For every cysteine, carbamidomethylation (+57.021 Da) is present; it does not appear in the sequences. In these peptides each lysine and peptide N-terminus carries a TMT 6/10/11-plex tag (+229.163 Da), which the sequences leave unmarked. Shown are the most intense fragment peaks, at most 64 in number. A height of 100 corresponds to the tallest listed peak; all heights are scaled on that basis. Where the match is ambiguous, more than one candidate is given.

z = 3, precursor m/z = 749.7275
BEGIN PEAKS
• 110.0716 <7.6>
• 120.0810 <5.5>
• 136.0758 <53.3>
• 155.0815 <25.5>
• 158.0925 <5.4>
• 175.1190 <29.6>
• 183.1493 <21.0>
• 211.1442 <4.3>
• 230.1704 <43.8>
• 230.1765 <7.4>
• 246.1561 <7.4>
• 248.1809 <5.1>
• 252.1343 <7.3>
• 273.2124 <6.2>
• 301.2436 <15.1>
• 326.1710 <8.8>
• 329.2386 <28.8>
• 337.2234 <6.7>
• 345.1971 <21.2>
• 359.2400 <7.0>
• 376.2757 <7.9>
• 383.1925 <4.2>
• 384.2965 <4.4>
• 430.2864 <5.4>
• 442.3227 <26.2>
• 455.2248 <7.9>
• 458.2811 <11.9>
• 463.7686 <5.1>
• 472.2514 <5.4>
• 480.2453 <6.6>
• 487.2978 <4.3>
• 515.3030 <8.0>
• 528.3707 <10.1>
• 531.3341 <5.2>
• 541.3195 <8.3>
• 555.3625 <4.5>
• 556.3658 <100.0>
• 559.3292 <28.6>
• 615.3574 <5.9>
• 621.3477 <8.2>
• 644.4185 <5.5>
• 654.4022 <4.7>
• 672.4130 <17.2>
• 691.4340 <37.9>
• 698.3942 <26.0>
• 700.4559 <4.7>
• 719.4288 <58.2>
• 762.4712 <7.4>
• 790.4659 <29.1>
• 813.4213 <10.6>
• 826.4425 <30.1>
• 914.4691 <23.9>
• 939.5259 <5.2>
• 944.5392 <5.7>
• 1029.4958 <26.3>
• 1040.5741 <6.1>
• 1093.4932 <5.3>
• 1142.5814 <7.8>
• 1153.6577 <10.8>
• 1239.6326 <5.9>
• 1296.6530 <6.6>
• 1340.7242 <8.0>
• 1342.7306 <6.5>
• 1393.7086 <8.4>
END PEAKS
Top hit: VLNYAPGPLDTDM(ox)QQLAR (prob. 0.99)
Calculated monoisotopic mass: 2246.1568 Da
Precursor error: +1.7 ppm
Share of listed intensity explained: 71%
Cleavages seen: 12 of 17
From protein: Sepiapterin reductase (SPR, P35270)
Residues: 193-210
Protein's organism: Homo sapiens
Residues the ladder does not order: P6-G7, P8-L9, D10-M13
Peak identities: 175.1190 = y1 | 246.1561 = y2 | 359.2400 = y3 | 487.2978 = y4 | 615.3574 = y5 | 1093.4932 = y9 | 329.2386 = b1 | 442.3227 = b2 | 556.3658 = b3 | 719.4288 = b4 | 790.4659 = b5 | 944.5392 = b7 | 158.0925 = y1-NH3 | 698.3942 = y6-CH4SO | 813.4213 = y7-CH4SO | 914.4691 = y8-CH4SO | 1029.4958 = y9-CH4SO | 1142.5814 = y10-CH4SO | 1239.6326 = y11-CH4SO | 1296.6530 = y12-CH4SO | 1393.7086 = y13-CH4SO | 301.2436 = a1 | 528.3707 = a3 | 691.4340 = a4 | 762.4712 = a5 | 155.0815 = PG internal | 183.1493 = PL-CO internal | 211.1442 = PL internal | 252.1343 = PGP internal | 326.1710 = PLD internal | 383.1925 = GPLD internal | 480.2453 = PGPLD internal | 136.0758 = imm. Y | 230.1704 = whole tag
Probably co-isolated: DLTIPGLSPAER, charge 2, m/z 749.43; its peaks: 458.2811 = b2 | 472.2514 = y4 | 559.3292 = b3 | 672.4130 = b4 | 826.4425 = y8 | 939.5259 = y9 | 1040.5741 = y10 | 1153.6577 = y11

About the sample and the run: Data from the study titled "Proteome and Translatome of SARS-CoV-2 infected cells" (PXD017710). The origin of the sample is Homo sapiens. Sample conditions: run type: fraction series; material: cells; fraction: 4. enzyme=trypsin. Mass spectrometer: Q Exactive HF. Fragmentation method: HCD.